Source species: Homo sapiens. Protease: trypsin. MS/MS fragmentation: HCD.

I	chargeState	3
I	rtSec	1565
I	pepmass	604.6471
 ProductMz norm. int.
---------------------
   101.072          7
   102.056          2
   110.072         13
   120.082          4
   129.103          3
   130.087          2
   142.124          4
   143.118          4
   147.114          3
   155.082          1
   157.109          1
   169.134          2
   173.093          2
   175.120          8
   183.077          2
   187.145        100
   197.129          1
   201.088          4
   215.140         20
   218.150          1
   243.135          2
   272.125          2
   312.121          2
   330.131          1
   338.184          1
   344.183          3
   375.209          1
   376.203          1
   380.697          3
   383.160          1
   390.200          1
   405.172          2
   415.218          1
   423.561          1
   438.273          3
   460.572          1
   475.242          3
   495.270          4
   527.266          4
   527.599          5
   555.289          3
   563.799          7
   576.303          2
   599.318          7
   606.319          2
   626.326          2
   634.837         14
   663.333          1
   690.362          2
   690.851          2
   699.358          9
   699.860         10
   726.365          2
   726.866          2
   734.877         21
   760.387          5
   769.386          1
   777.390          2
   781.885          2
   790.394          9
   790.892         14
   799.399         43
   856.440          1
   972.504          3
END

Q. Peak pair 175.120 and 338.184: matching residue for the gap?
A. The residue mass of tyrosine (Y) is 163.063, which matches the gap of 163.064.

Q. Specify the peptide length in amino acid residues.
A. Residue count: 16.

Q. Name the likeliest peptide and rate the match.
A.
  TIEAEAAHGTVTRHYR, high

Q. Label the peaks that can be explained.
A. 187.145 (a2) | 799.399 (y14^2+) | 734.877 (y13^2+) | 215.140 (b2) | 634.837 (y11^2+) | 790.892 (y14-NH3^2+) | 110.072 (imm(H)) | 699.860 (y12^2+ isotope) | 699.358 (y12^2+) | 790.394 (y14-H2O^2+) | 175.120 (y1) | 599.318 (y10^2+) | 563.799 (y9^2+) | 495.270 (y8^2+) | 201.088 (int(EA)) | 344.183 (b3) | 972.504 (y8-NH3) | 475.242 (y3) | 555.289 (y9-NH3^2+) | 690.851 (y12-NH3^2+) | 173.093 (int(EA-CO)) | 726.866 (y13-NH3^2+ isotope) | 183.077 (int(EA-H2O)) | 726.365 (y13-NH3^2+) | 102.056 (imm(E)) | 312.121 (int(EAE-H2O)) | 626.326 (y11-NH3^2+) | 272.125 (int(AEA)) | 243.135 (int(IE)) | 330.131 (int(EAE)) | 415.218 (b4) | 338.184 (y2) | 197.129 (b2-H2O) | 157.109 (y1-H2O)

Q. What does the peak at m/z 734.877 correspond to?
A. The peak at m/z 734.877 is the ion y13^2+, which here means the last 13 residues (AEAAHGTVTRHYR), charge 2+.